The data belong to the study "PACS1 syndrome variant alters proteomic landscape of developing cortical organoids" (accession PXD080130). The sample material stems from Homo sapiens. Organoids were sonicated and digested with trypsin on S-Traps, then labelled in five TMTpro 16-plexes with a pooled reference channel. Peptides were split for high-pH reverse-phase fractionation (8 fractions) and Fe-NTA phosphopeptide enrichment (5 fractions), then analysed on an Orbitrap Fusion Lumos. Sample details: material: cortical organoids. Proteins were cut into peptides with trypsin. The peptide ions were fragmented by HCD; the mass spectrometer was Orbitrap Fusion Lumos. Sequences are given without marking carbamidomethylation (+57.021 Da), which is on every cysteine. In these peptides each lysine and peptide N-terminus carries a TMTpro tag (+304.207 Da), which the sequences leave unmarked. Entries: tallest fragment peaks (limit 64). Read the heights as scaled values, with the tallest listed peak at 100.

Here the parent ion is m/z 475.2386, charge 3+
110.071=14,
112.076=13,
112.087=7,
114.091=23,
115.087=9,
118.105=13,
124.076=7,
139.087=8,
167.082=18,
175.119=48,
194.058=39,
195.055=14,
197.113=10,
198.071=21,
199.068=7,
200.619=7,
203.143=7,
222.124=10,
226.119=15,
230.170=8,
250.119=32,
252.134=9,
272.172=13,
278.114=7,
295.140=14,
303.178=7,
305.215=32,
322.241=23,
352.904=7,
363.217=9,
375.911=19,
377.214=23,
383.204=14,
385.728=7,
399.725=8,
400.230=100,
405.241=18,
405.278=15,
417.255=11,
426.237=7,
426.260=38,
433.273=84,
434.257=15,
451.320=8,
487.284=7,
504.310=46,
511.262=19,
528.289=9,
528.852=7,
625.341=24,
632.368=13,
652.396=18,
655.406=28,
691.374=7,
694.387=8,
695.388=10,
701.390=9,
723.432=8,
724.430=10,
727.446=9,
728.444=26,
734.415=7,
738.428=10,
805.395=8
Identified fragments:
112.087  imm R-NH3
175.119  y1
200.619  y3++
303.178  y2
305.215  intact tag
383.204  y3-NH3
400.230  y3
405.278  a1
433.273  b1
487.284  b2-NH3
504.310  b2
511.262  y4-NH3
528.289  y4
625.341  y5
632.368  b3
701.390  b4-H3PO4
Rank 1: QAQS[Phospho]PQPQR
Certainty: firm, 99%
Modifications: phosphorylation on S4
Molecular formula: C50[13C]7H96N17[15N]2O21P
Precursor neutral mass: 1422.694 Da